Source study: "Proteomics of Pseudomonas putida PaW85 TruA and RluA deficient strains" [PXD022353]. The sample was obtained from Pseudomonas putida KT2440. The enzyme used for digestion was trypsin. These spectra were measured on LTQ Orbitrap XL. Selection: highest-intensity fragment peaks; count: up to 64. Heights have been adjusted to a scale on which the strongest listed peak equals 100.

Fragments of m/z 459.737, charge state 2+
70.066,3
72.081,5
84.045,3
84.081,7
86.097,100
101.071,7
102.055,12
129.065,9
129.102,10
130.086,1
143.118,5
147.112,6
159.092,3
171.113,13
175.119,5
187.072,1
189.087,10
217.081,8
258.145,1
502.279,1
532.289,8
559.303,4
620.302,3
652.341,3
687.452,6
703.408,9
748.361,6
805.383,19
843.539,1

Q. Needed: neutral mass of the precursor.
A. Subtract 1.00728 from the m/z and multiply the result by 2: 917.459 Da.

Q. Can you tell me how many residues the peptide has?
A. Residue count: 8.

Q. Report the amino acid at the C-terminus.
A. K (lysine).

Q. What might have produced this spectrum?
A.
1) LGSEAWQK, probability 0.99

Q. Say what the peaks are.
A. 147.112 is y1, 532.289 is y4, 748.361 is y6, 805.383 is y7, 171.113 is b2, 258.145 is b3, 129.102 is y1-H2O, 130.086 is y1-NH3, 143.118 is a2, 189.087 is int(SE-CO), 217.081 is int(SE), 84.045 is Imm-E-H2O, 84.081 is Imm-K-NH3, 86.097 is Imm-L/I, 101.071 is Imm-Q, 102.055 is Imm-E, 159.092 is Imm-W

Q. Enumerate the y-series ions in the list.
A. y1, y4, y6 and y7.

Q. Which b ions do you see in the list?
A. b2 and b3.

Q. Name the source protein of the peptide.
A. Transcription-repair-coupling factor (mfd, Q88KZ1), residues 547 to 554.

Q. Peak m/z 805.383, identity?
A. The ion y7 accounts for m/z 805.383: the last 7 residues (GSEAWQK), charge 1+.